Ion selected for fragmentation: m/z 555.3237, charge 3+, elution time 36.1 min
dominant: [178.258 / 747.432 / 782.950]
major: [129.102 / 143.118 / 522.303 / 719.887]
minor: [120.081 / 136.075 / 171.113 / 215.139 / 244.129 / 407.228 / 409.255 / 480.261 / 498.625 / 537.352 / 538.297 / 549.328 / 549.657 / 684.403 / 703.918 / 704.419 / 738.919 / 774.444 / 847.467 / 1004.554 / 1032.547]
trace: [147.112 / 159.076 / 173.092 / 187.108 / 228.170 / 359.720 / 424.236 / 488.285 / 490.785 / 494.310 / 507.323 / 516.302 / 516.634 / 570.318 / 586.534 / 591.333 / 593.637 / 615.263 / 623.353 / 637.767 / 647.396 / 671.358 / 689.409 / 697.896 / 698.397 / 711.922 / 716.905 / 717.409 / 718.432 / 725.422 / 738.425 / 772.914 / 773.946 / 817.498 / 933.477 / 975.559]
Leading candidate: VASFRKKYELRAPV (strong)
Modifications: none
Molecular formula: C77H126N22O19
Calculated monoisotopic mass: 1662.9570 Da
Intensity explained: 54%
Bond coverage: 8 of 13
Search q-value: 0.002
Organism: Homo sapiens
Annotation: 120.081 is imm(F); 136.075 is imm(Y); 143.118 is a2; 159.076 is internal AS; 171.113 is b2; 215.139 is y2; 409.255 is b7 2+; 424.236 is y7 2+; 488.285 is y8 2+; 490.785 is b8 2+; 498.625 is y12 3+; 522.303 is y13 3+; 684.403 is y6; 689.409 is b6; 703.918 is y11 2+; 704.419 is y11 2+ M+1; 716.905 is b12-NH3 2+; 717.409 is b12-NH3 2+ M+1; 725.422 is b12 2+; 738.425 is y12-H2O 2+; 738.919 is y12-NH3 2+; 747.432 is y12 2+; 773.946 is b13 2+; 774.444 is y13-NH3 2+; 782.950 is y13 2+; 817.498 is b7; 847.467 is y7; 975.559 is y8

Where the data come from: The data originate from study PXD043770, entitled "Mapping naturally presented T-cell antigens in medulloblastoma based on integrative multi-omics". This one is from Homo sapiens. Conditions of this sample: material: brain tumor tissue; clinical group: medulloblastoma; extract: HLA class II immunoprecipitation (Tü39 and L243). Undigested sample; no protease applied. Instrument and fragmentation method: Orbitrap Fusion Lumos, HCD.